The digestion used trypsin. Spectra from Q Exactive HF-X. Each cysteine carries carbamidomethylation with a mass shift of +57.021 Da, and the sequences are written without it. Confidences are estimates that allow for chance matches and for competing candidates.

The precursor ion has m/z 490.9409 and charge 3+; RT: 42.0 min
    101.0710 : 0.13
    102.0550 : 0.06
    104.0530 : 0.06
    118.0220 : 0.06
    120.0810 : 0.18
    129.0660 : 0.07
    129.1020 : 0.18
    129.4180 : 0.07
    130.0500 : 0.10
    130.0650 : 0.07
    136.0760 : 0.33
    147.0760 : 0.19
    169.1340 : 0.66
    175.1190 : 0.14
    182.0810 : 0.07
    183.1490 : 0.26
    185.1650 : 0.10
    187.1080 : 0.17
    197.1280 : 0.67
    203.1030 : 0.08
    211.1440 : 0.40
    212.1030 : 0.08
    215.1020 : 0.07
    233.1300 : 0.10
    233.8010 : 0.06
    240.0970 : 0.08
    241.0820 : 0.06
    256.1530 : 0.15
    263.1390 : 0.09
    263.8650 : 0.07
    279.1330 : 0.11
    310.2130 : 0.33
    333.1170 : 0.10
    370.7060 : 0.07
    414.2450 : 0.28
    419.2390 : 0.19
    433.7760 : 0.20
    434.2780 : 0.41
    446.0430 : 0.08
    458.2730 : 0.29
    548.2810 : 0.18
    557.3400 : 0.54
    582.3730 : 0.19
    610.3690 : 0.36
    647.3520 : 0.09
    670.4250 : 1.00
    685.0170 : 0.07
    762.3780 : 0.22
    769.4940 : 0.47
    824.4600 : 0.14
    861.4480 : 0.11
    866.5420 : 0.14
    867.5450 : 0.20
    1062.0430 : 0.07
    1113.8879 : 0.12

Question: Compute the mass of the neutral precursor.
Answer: 1469.801 Da, calculated as (m/z − 1.00728) × 3.

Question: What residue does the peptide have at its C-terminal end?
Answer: R (arginine).

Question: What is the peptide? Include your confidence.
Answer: RVTGPVVDVEFPR
How sure: firm, 99%

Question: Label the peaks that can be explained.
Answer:
y1	175.12
y3	419.24
y4	548.28
y5	647.35
y6	762.38
y7	861.45
b4	414.25
b5 2+	256.15
b6	610.37
b8	824.46
b2-NH3 2+	120.08
a6	582.37
imm E	102.06

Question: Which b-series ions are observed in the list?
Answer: b4, b5, b6 and b8.